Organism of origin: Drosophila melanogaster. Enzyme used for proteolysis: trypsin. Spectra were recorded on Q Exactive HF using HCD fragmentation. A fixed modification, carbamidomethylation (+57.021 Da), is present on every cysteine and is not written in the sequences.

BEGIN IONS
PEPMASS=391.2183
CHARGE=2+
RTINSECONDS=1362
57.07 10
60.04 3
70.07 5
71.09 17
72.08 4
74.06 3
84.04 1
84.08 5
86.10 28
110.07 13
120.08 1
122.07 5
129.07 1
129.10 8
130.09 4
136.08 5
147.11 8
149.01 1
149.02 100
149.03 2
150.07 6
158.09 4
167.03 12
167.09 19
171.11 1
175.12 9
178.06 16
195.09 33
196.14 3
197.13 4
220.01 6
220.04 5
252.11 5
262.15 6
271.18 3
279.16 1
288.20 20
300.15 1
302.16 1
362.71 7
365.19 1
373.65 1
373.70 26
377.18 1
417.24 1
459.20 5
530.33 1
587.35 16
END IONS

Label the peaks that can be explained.
b2 at 195.09; immonium L/I at 86.10; y2 at 288.20; a2 at 167.09; y5 at 587.35; immonium H at 110.07; y1 at 175.12; y6(2+) at 362.71; b3 at 252.11; y1-NH3 at 158.09; y2-NH3 at 271.18; internal GLE at 300.15; y4 at 530.33; y3 at 417.24; immonium E-H2O at 84.04; b4 at 365.19

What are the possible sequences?
GHGLEIR [0.99]

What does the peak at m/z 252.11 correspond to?
At m/z 252.11 the ion is b3, which denotes the first 3 residues (GHG), charge 1+.

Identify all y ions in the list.
y1, y2, y3, y4, y5 and y6.